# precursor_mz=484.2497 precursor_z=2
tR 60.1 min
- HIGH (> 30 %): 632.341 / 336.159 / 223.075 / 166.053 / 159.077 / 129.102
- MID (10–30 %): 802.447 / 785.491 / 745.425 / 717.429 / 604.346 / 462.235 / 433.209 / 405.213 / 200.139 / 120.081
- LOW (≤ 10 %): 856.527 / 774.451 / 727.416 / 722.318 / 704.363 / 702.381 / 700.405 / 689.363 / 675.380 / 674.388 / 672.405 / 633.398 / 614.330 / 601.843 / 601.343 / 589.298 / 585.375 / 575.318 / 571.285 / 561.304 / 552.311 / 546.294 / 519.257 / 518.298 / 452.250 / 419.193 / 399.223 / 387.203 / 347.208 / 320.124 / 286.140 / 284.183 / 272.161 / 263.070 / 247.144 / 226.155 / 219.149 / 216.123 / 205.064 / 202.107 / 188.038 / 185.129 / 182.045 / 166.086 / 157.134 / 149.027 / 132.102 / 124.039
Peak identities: 166.05: y1 +M[Oxidation], 223.08: y2 +G, 336.16: y3 +L, 200.14: b2 +AK, 347.21: b3 +F, 462.24: b4 +D, 519.26: b5 +G, 632.34: b6 +I, 745.43: b7 +L, 802.45: b8 +G, 159.08: y2-CH4SO, 205.06: y2-H2O, 272.16: y3-CH4SO, 704.36: y7-CH4SO, 614.33: b6-H2O, 727.42: b7-H2O, 604.35: a6, 717.43: a7, 774.45: a8, 452.25: precursor-CH4SO^2, 286.14: int(DGI), 320.12: int(FDG), 399.22: int(DGIL), 433.21: int(FDGI), 120.08: F immonium
Shortlist:
  AKFDGILGM[Oxidation] (99%)
Chemical formula: C43H70N10O13S; Precursor mass error: +0.4 ppm; Cleavages seen: 7 of 8; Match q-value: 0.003; Residues whose order the peaks leave open: A1-K2

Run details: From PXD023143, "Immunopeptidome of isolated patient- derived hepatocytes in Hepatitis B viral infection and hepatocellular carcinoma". The sample under study is from Homo sapiens. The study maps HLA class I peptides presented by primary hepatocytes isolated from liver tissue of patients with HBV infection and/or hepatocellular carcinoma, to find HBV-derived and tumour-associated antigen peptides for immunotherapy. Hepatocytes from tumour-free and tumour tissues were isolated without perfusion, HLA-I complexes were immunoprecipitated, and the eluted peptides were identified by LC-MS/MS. Sample conditions: extract: HLA-I bound peptides (immunoprecipitation). The peptides went into the measurement without being digested by a protease. Recorded with HCD fragmentation (instrument: Orbitrap Fusion Lumos).